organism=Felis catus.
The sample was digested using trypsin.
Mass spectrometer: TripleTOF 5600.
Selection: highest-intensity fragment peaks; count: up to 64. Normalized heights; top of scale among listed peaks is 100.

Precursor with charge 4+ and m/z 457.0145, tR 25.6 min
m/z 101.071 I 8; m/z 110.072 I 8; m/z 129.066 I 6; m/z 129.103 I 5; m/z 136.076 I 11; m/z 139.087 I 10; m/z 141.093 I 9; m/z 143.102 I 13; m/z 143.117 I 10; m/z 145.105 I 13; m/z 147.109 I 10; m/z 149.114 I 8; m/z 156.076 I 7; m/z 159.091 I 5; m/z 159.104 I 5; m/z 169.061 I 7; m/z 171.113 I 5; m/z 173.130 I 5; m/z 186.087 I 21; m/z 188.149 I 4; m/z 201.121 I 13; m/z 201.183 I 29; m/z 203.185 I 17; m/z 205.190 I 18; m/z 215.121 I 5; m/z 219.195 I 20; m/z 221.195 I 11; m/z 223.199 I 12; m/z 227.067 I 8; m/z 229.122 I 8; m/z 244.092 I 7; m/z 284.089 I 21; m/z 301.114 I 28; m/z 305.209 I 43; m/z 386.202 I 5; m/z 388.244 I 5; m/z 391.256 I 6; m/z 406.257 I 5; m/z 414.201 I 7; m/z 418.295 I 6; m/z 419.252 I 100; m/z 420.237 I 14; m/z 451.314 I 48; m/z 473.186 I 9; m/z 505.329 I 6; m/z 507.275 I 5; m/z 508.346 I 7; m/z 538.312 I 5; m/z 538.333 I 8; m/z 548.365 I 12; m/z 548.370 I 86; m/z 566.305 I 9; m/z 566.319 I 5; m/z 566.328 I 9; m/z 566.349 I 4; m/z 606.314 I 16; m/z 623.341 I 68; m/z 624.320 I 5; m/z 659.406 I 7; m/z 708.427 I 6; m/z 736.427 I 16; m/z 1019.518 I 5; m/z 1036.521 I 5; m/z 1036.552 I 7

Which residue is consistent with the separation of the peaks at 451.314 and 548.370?
Peak-to-peak difference 97.056; matches proline (P), residue mass 97.053.

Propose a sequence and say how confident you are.
[iTRAQ8plex]-NFGIGQDIQPK[iTRAQ8plex], 99%

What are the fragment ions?
* 101.071 = Imm-Q
* 143.117 = int(GI-CO)
* 171.113 = int(GI)
* 186.087 = int(GQ)
* 244.092 = int(QD)
* 301.114 = int(GQD)
* 305.209 = tag ion
* 391.256 = a1
* 419.252 = b1
* 451.314 = y1
* 538.333 = a2
* 548.370 = y2
* 566.328 = b2
* 606.314 = b3-NH3
* 623.341 = b3
* 659.406 = y3-NH3
* 708.427 = a4
* 736.427 = b4
* 1019.518 = b7-NH3
* 1036.552 = b7

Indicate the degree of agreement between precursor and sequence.
Expected m/z 457.0162; deviation -3.6 ppm.